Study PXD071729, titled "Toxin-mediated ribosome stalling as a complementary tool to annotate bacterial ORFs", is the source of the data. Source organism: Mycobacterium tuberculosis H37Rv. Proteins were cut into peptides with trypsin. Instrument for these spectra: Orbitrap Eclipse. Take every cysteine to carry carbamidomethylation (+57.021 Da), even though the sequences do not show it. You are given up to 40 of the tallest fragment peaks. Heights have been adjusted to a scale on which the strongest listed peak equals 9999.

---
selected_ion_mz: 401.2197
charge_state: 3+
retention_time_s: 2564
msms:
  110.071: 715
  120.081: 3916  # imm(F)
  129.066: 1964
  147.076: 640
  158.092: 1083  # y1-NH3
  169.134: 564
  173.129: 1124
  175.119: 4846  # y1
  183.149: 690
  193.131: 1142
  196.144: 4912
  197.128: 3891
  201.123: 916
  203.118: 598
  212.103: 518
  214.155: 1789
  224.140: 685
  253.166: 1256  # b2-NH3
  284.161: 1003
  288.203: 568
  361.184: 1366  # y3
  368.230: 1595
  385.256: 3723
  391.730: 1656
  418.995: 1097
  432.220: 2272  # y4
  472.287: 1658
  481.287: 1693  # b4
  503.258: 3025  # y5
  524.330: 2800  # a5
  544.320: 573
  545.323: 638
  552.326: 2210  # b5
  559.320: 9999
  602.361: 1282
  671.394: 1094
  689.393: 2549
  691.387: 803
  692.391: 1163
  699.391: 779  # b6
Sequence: LRPNAFAAGER (99%)
Chemical formula: C52H84N18O15; Calculated mass: 1200.6364 Da; Precursor mass error: +0.8 ppm; Intensity explained: 34%; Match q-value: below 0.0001; Taxon: Mycobacterium tuberculosis; Order not shown by the fragments: L1-N4, G9-E10